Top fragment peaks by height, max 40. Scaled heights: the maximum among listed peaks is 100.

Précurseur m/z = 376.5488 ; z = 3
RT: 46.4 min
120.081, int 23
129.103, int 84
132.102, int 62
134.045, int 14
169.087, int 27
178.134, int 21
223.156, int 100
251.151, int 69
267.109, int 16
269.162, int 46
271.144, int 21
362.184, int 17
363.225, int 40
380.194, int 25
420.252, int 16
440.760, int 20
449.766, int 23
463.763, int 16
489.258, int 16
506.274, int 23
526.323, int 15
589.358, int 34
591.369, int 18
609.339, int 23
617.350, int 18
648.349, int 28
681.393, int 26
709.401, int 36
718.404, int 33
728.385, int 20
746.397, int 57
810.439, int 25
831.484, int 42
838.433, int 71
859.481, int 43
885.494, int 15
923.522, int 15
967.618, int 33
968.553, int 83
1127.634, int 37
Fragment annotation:
  132.102 y1 +L
  269.162 y2 +H
  648.349 y5 +HEL
  251.151 b2 +HI
  617.350 b5 +KTH
  746.397 b6 +E
  859.481 b7 +L
  728.385 b6-H2O
  223.156 a2
  589.358 a5
  718.404 a6
  831.484 a7
  1127.634 precursor
  362.184 internal HEL-H2O
  380.194 internal HEL
Top candidate: HIKTHELHL, probability 99%
PTMs: none
Calculated monoisotopic mass: 1126.6247 Da
Matched intensity: 47%
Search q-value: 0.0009
Source protein: Tyrosine-protein kinase CSK (CSK, P41240)
Protein positions: 442-450
Protein's organism: Homo sapiens

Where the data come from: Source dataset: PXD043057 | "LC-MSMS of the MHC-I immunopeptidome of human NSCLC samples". The origin of the sample is Homo sapiens. Sample conditions: material: lung tumor tissue; clinical group: non-small cell lung carcinoma; extract: MHC class I immunoprecipitation (W6/32), eluted peptides. Note that the peptides were measured with no protease digestion. Acquired on orbitrap.